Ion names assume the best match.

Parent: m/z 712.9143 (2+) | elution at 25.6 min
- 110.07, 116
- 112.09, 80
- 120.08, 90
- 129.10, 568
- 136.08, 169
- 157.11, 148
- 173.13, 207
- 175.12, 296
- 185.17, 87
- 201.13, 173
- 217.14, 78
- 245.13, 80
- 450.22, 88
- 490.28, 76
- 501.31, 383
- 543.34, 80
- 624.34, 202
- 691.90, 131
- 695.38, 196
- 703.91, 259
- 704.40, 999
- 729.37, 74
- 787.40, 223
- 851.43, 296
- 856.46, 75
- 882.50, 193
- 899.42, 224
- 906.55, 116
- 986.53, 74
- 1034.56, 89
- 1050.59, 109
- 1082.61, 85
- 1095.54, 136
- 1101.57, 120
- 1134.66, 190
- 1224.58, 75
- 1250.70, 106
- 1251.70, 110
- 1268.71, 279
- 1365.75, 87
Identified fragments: [(704.40, "precursor-NH3^2"), (175.12, "y1"), (1268.71, "y11"), (703.91, "precursor-H2O^2"), (882.50, "b7"), (157.11, "y1-H2O"), (1251.70, "y11-NH3"), (1050.59, "b9"), (1250.70, "b11"), (1082.61, "y10"), (245.13, "y2-NH3"), (112.09, "Imm-R-NH3"), (490.28, "b8^2"), (856.46, "y8")]
Match: RWLLQANPALSR (99%)
Modifications: none; Chemical formula: C64H105N21O16; Precursor mass error: +6.5 ppm; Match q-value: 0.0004; Measured neutral mass: 1423.814 Da; Order taken from the database: Q5-N7, L10-S11

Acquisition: Sample conditions: material: cells; genotype: wild type; treatment: electron donor: ethanol; dose: 20 mM; medium: sulfate basal medium with cobalt and vitamin B12; time: mid-exponential phase. Proteolysis was carried out with trypsin. MS2 spectra: HCD, acquired on Orbitrap Exploris 480.